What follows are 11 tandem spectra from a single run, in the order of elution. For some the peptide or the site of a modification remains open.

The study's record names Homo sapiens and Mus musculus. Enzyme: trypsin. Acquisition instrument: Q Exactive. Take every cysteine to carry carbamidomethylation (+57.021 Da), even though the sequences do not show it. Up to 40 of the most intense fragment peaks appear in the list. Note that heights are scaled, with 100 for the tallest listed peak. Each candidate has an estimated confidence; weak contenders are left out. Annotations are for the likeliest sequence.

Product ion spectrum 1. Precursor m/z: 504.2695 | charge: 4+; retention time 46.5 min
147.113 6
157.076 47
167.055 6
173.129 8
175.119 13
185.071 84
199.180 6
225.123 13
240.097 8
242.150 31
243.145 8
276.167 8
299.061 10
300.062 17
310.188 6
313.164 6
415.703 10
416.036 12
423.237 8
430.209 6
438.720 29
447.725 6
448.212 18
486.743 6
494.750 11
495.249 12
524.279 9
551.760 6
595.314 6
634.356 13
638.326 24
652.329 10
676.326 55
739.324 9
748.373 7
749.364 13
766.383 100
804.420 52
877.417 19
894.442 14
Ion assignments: nothing assigned
Best match: no confident match

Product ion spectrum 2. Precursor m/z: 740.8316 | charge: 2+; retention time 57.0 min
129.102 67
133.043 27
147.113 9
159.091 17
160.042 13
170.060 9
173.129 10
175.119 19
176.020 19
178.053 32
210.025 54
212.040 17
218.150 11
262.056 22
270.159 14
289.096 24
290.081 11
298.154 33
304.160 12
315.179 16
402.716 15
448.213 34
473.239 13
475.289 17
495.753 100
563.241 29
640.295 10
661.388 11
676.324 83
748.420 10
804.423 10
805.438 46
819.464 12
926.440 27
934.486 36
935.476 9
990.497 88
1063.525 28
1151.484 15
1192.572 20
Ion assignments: 129.102 y1-H2O, 133.043 imm(C(cam)), 147.113 y1, 218.150 y2, 289.096 b3, 475.289 y5, 661.388 y7, 748.420 y8, 805.438 y9, 934.486 y10, 1063.525 y11, 1192.572 y12
Best match: AGCEEEGSSVSGLAK
Probability: 0.99

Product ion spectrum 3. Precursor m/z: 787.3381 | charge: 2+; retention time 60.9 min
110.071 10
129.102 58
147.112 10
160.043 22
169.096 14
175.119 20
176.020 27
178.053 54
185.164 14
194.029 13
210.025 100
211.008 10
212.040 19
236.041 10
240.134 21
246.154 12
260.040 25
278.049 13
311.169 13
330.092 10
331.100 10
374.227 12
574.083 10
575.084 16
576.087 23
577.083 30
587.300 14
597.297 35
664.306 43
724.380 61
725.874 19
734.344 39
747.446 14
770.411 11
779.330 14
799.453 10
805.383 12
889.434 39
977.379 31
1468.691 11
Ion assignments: 175.119 y1, 597.297 y5, 664.306 y11++, 977.379 b8
Best match: MDCVRAEDAYTSR
Probability: 0.65
Also possible: none of these (0.35)

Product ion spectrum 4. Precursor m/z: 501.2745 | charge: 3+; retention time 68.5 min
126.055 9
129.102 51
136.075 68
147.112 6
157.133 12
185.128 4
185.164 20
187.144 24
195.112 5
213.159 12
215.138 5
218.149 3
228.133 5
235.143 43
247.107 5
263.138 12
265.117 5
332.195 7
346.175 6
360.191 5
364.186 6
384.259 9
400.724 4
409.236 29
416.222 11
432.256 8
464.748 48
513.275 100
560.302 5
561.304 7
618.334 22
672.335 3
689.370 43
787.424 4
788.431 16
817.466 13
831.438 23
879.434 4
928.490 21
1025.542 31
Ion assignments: 129.102 y1-H2O, 136.075 imm(Y), 147.112 y1, 187.144 int. TI-CO, 195.112 int. PP, 215.138 int. TI, 218.149 y2, 235.143 a2, 247.107 int. YT-H2O, 263.138 b2, 265.117 int. YT, 346.175 b3-H2O, 364.186 b3, 416.222 y7++, 464.748 y8++, 513.275 y9++, 561.304 y10-NH3++, 831.438 y7, 928.490 y8, 1025.542 y9
Best match: VYTIPPPKEQMAK
Probability: 0.99

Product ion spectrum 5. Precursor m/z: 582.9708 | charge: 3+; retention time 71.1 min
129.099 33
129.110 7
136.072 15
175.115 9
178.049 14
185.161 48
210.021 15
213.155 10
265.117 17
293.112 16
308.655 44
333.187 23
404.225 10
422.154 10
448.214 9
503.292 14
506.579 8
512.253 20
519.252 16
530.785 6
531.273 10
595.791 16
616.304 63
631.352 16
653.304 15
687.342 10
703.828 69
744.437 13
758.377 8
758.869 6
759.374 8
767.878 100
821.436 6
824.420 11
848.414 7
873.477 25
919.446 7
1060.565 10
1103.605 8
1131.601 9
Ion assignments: 265.117 int. E[Cation:Na]L, 308.655 y6++, 333.187 y3, 448.214 y4, 512.253 y15+++, 519.252 y5, 530.785 b10++, 595.791 y12++, 616.304 y6, 653.304 y13++, 687.342 y7, 703.828 y14++, 758.377 y8, 758.869 y15-H2O++, 759.374 y15-H2O++ 13C, 767.878 y15++, 821.436 b7, 824.420 y16++, 1060.565 b10, 1103.605 a11, 1131.601 b11
Best match: VIKTDELPAAAPADSAR with a sodium ion in place of a proton (+21.982 Da); the site is not settled
Probability: 0.90

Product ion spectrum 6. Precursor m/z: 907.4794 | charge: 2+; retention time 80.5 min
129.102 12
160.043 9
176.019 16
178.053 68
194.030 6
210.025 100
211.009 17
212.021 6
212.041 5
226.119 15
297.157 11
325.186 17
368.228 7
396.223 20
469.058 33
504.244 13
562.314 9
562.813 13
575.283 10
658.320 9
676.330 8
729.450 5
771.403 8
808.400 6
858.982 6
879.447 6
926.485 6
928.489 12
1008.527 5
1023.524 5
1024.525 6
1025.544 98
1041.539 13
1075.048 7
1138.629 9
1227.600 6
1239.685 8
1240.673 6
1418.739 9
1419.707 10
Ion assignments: nothing assigned
Best match: none found

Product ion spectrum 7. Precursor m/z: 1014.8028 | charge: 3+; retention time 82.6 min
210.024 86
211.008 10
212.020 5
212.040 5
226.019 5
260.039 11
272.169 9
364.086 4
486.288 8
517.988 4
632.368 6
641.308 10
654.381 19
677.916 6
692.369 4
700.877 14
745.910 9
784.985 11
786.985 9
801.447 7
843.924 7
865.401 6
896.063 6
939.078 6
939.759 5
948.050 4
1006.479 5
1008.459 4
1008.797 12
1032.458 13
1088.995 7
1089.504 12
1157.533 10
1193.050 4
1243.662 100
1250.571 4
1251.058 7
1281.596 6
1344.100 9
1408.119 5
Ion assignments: 865.401 b8, 896.063 y26+++, 939.078 y27+++, 1008.459 parent-H2O+++, 1008.797 parent-NH3+++, 1032.458 y20++, 1088.995 y21++, 1089.504 y21++ 13C, 1157.533 y22++, 1193.050 y23++, 1250.571 y24++, 1408.119 y27++
Best match: LLEGEDAHLSSSQFSSGSQSSRDVTSSSR with an M+1 precursor
Probability: 0.60
Also possible: none of these (0.40)

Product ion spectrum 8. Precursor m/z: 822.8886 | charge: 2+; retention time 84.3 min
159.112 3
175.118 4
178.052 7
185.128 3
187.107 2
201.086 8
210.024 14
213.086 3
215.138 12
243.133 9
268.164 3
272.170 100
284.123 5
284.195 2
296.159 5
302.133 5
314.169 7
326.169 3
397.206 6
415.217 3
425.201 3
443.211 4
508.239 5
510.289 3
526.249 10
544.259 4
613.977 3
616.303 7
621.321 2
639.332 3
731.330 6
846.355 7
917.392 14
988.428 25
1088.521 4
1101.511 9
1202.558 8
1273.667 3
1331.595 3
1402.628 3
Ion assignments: 175.118 y1, 213.086 b2, 284.123 b3, 397.206 b4, 508.239 b5-NH3, 639.332 y4-H2O, 988.428 b9
Best match: N[Deamidated]PAIQNDFSYYRR
Probability: 0.40
Also possible: none of these (0.60)

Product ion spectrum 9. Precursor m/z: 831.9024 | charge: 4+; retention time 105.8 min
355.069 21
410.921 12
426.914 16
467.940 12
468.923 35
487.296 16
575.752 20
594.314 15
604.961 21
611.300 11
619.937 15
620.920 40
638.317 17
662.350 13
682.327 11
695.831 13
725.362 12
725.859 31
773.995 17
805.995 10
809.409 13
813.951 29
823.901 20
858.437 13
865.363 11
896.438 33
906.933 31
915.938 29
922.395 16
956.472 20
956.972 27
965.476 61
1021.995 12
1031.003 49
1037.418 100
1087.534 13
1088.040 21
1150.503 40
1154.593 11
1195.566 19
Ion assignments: 575.752 y10++, 725.362 b22+++, 823.901 b17++, 865.363 y7, 906.933 b19-H2O++, 915.938 b19++, 922.395 y8, 956.472 b20-H2O++, 956.972 b20-NH3++, 965.476 b20++, 1021.995 b21-H2O++, 1031.003 b21++, 1037.418 y9, 1087.534 b22++, 1088.040 b22++ 13C, 1150.503 y10
Best match: EHGSQAGGKGRPNAADLPSVMLLN[Deamidated]GDCSENLK with an M+1 precursor
Probability: 0.90

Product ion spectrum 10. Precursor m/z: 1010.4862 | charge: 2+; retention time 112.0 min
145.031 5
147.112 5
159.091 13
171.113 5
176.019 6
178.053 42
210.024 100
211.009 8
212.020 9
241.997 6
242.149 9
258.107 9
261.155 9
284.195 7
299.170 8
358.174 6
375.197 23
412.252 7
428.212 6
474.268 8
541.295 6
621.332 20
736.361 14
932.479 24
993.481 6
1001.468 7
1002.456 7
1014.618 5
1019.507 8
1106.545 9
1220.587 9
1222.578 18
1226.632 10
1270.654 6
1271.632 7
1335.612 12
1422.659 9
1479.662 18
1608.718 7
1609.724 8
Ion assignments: 147.112 y1, 171.113 b2, 242.149 int. LQ, 258.107 int. QE, 261.155 y2, 284.195 b3, 299.170 int. GLQ, 358.174 y3-NH3, 375.197 y3, 412.252 b4, 428.212 int. GLQE, 474.268 y4, 541.295 b5, 621.332 y5, 736.361 y6, 932.479 y8, 1019.507 y9, 1106.545 y10, 1220.587 y11, 1335.612 y12, 1422.659 y13, 1479.662 y14, 1608.718 y15, 1609.724 y15 13C
Best match: LGLQEGSN[Deamidated]NSSPVDFVNNK
Probability: 0.95

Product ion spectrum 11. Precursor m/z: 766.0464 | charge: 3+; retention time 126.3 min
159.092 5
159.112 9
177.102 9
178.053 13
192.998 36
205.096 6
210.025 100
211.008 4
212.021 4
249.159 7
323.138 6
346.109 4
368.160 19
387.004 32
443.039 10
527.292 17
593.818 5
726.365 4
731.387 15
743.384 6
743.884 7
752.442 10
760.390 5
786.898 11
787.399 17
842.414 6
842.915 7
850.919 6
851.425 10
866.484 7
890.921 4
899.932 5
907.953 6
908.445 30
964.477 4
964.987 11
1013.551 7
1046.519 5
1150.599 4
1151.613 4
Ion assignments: 177.102 a2, 205.096 b2, 368.160 b3, 527.292 y5, 743.384 y13++, 743.884 y13++ 13C, 752.442 y7, 786.898 y14++, 787.399 y14++ 13C, 842.414 y15-NH3++, 842.915 y15-NH3++ 13C, 850.919 y15++, 851.425 y15++ 13C, 866.484 y8, 899.932 y16-NH3++, 908.445 y16++, 964.987 y17++, 1013.551 y9, 1046.519 y18++, 1150.599 y10
Best match: GFYLN[Deamidated]QSTAYHFNPKPASPR
Probability: 0.65
Also possible: GFYLNQ[Deamidated]STAYHFNPKPASPR (0.35)